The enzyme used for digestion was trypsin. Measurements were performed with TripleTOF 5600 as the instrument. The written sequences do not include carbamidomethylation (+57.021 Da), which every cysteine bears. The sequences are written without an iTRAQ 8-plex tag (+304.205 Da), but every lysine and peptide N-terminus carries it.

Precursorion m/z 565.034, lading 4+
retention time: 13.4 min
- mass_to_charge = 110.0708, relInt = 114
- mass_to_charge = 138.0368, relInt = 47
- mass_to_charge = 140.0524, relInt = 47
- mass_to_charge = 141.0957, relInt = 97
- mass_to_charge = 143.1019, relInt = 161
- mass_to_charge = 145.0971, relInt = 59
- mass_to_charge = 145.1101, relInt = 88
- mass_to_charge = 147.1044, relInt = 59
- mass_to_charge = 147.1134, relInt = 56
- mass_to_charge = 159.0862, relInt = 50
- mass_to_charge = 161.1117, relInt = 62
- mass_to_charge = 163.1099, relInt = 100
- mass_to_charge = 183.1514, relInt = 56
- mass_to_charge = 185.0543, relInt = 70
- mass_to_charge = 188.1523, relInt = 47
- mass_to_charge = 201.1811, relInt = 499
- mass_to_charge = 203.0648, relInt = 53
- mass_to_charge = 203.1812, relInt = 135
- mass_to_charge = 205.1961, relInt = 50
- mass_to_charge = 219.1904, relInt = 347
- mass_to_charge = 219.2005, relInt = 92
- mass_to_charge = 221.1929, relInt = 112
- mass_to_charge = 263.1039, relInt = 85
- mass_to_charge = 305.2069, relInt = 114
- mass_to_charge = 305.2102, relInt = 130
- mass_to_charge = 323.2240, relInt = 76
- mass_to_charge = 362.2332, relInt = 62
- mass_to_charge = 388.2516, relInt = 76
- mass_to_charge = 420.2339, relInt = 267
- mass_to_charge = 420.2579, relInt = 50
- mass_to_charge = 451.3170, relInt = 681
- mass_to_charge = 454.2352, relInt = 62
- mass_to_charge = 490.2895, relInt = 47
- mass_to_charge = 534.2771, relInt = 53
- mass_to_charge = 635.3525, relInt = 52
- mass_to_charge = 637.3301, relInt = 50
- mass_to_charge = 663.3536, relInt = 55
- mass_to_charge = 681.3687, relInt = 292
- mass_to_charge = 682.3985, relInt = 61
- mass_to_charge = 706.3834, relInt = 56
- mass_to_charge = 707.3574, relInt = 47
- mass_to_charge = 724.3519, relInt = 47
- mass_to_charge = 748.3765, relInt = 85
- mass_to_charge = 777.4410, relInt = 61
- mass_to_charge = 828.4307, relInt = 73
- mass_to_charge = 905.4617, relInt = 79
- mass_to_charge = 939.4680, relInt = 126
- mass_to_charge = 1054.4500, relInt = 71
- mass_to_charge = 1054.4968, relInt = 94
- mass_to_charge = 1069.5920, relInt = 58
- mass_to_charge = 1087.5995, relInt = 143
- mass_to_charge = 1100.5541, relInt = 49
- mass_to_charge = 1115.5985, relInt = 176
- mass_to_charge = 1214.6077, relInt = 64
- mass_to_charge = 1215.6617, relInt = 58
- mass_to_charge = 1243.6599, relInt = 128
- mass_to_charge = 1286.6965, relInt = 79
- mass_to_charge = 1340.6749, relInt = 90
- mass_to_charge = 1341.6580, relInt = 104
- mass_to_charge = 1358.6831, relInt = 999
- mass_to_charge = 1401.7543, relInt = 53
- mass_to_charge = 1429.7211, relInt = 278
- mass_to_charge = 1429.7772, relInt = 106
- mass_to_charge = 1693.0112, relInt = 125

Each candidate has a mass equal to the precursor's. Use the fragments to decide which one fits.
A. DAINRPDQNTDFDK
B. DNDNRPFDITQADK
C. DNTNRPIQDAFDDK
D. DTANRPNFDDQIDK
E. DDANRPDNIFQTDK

Select C (DNTNRPIQDAFDDK). How many b and y ions does each candidate match? 4 for A, 4 for B, 10 for C, 2 for D and 2 for E.

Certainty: confident
Interpreted peaks: 305.21 -> tag ion, 420.23 -> b1, 451.32 -> y1, 534.28 -> b2, 663.35 -> y3-H2O, 681.37 -> y3, 828.43 -> y4, 905.46 -> b5, 1087.60 -> a7, 1115.60 -> b7, 1215.66 -> a8, 1243.66 -> b8, 1340.67 -> b9-H2O, 1341.66 -> b9-NH3, 1358.68 -> b9, 1429.72 -> b10